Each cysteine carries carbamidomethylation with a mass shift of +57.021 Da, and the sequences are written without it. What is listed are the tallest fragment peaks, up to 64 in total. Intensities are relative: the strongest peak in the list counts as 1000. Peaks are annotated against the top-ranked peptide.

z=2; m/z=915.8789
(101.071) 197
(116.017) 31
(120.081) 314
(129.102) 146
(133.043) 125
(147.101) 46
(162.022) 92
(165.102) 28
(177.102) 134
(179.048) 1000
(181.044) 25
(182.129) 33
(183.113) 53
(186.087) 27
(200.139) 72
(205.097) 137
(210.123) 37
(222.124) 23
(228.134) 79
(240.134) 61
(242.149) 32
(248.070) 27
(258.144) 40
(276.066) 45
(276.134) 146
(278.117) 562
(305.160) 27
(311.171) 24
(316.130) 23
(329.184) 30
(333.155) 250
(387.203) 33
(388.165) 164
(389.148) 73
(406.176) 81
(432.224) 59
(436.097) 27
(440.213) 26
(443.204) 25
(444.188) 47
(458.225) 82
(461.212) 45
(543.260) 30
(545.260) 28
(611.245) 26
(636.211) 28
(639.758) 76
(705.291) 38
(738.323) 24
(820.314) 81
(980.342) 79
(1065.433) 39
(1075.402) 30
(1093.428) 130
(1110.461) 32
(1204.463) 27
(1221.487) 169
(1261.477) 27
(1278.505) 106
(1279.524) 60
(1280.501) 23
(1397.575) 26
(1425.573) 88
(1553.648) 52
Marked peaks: 101.071 (Imm-Q); 120.081 (Imm-F); 133.043 (Imm-C(cam)); 177.102 (GF-CO internal); 179.048 (y1); 186.087 (QG internal); 200.139 (QV-CO internal); 205.097 (GF internal); 228.134 (QV internal); 240.134 (b2-H2O); 242.149 (LQ internal); 248.070 (SC internal); 258.144 (b2); 276.066 (CD internal); 276.134 (FQ internal); 278.117 (y2); 311.171 (b3-H2O); 329.184 (b3); 333.155 (QGF internal); 388.165 (y3-H2O); 389.148 (y3-NH3); 406.176 (y3); 432.224 (GFQV internal); 436.097 (CDC internal); 440.213 (b4-H2O); 458.225 (b4); 461.212 (QGFQ internal); 545.260 (b5); 611.245 (b10 2+); 639.758 (b11 2+); 705.291 (b6); 738.323 (y6); 820.314 (b7); 980.342 (b8); 1065.433 (a9); 1075.402 (b9-H2O); 1093.428 (b9); 1204.463 (b10-NH3); 1221.487 (b10); 1261.477 (b11-NH3); 1278.505 (b11); 1397.575 (a12); 1425.573 (b12); 1553.648 (b13)
Suggested sequence: KEAESCDCLQGFQVC 0.99
Formula: C73H115N21O28S3
Theoretical neutral mass: 1829.7383 Da
Matched intensity: 85%
Backbone bonds with an ion: 13 of 14
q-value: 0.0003
Protein match: Tubulin beta-1/beta-2 chain (TUBB1, P04690)
Residues: 122-136
Observed mass: 1829.743 Da
Order taken from the database: K1-E2

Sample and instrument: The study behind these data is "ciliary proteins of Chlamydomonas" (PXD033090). Derived from Chlamydomonas reinhardtii. Peptides were produced with trypsin as the protease. Instrument: Q Exactive HF, HCD.